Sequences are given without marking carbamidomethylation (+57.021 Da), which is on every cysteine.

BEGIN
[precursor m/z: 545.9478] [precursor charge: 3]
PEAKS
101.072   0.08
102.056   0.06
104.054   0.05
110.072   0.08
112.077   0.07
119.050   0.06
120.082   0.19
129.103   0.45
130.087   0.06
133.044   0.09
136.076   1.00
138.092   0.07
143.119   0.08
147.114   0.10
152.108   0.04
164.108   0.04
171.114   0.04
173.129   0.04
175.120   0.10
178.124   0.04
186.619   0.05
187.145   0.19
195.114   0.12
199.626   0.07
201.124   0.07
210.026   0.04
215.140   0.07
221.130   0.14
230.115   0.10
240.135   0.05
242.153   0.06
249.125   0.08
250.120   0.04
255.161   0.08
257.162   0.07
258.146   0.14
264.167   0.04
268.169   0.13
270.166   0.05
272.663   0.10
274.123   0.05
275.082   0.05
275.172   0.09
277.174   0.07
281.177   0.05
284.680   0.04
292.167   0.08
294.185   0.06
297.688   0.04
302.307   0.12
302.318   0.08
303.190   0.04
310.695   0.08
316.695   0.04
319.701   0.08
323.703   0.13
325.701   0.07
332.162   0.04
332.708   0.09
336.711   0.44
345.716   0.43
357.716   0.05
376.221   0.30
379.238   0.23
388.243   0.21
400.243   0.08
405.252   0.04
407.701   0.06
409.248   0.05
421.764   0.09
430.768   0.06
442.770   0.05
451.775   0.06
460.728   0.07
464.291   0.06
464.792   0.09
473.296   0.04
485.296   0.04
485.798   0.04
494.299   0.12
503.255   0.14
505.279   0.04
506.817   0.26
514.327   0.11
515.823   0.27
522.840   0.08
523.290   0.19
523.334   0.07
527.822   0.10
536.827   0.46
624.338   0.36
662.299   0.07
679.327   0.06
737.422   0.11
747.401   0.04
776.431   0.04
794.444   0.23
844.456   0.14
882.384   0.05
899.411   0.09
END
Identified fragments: 147.114 y1, 275.172 y2, 376.221 y3, 523.290 y4, 624.338 y5, 737.422 y6, 794.444 y7, 292.167 b2, 405.252 b3, 679.327 b5, 899.411 b7, 129.103 y1-H2O, 130.087 y1-NH3, 257.162 y2-H2O, 258.146 y2-NH3, 505.279 y4-H2O, 776.431 y7-H2O, 662.299 b5-NH3, 882.384 b7-NH3, 101.072 Imm-Q, 120.082 Imm-F, 133.044 Imm-C(cam), 136.076 Imm-Y
Sequence: YKICNYGLTFTQK (confidence 0.99)
Modifications: only the fixed ones
Theoretical neutral mass: 1634.8127 Da
Error: +5.4 ppm
Bond coverage: 10 of 12
Stretches of unproven order: Y1-K2, C4-N5

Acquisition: Biological source: Bos taurus. Sample details: material: in vitro matured oocytes (pool of 200). Protein cleavage by trypsin. The measurements were made on Q Exactive.